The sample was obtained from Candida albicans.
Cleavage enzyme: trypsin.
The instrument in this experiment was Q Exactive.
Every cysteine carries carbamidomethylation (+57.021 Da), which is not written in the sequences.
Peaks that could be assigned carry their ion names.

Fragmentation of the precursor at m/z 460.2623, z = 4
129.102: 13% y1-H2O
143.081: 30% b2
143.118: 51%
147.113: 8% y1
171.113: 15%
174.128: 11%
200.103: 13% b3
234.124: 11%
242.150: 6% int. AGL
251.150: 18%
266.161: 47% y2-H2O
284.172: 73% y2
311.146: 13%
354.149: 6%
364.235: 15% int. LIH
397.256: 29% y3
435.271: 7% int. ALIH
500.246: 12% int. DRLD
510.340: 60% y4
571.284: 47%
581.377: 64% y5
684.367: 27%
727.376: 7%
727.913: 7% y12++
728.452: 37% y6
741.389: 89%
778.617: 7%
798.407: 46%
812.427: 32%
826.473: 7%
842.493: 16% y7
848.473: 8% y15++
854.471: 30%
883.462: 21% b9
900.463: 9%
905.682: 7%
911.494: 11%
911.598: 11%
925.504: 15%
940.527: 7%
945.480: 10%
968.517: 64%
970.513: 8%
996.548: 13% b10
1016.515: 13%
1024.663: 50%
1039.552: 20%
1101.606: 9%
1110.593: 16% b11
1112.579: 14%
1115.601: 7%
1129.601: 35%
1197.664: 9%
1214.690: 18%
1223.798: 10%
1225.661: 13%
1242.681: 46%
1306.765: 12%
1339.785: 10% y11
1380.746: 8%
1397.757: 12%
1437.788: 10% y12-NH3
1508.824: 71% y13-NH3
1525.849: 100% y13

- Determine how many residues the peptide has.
  A total of 17 residues.

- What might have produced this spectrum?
  AAGLADRLDLNFALIHK 99%

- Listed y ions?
  y1, y2, y3, y4, y5, y6, y7, y11, y12, y13 and y15.

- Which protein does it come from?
  ribose-phosphate diphosphokinase (PRS1, Q5ALK3), residues 180 to 196.

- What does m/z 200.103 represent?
  m/z 200.103 represents b3, namely the first 3 residues (AAG), charge 1+.